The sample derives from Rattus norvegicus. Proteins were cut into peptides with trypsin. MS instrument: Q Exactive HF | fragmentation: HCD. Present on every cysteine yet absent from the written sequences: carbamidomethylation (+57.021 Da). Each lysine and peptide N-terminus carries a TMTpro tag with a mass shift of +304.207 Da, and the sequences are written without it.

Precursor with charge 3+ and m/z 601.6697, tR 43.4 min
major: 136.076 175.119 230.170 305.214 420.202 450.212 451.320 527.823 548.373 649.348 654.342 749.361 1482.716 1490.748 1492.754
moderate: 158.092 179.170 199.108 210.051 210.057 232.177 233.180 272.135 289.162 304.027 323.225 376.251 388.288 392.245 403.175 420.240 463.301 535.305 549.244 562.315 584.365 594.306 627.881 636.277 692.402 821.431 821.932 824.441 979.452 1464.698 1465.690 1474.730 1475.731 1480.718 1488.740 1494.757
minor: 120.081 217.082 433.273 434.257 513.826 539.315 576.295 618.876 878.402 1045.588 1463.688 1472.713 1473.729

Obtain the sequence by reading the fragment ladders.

Precursor m/z 601.6697 at 3+ works out to 1801.987 Da neutral mass.

Stepping through the y ions from the C-terminus, beginning from water plus a proton (19.018):
y1 175.119: +156.101 = R
y2 289.162: +114.043 = N
y3 420.202: +131.040 = M
y4 549.244: +129.042 = E
y5 636.277: +87.033 = S
y6 749.361: +113.084 = L/I
y7 878.402: +129.041 = E
y8 979.452: +101.050 = T
The whole peptide (MH+) lies 823.54 above the last y ion, matching tentatively K(+304.21) + S, after taking off the terminal +304.21, order unknown

Sequence with mass gaps: {823.54}TELSEMNR. L stands for leucine or isoleucine, which have the same mass.

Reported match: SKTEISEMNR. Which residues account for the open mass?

823.54 = [+304.2071]-SK[+304.2071] (calculated 823.541)
Peptide mass: 1801.985 Da (calculated).

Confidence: 0.99
Ions assigned:
y1-NH3: 158.092
y1: 175.119
y2-NH3: 272.135
y2: 289.162
intact tag: 305.214
b1: 392.245
y3-NH3: 403.175
y3: 420.202
b3 2+: 463.301
b4 2+: 527.823
y4: 549.244
b5 2+: 584.365
b6-H2O 2+: 618.876
b6 2+: 627.881
y5: 636.277
b7 2+: 692.402
y6: 749.361
y7: 878.402
y8: 979.452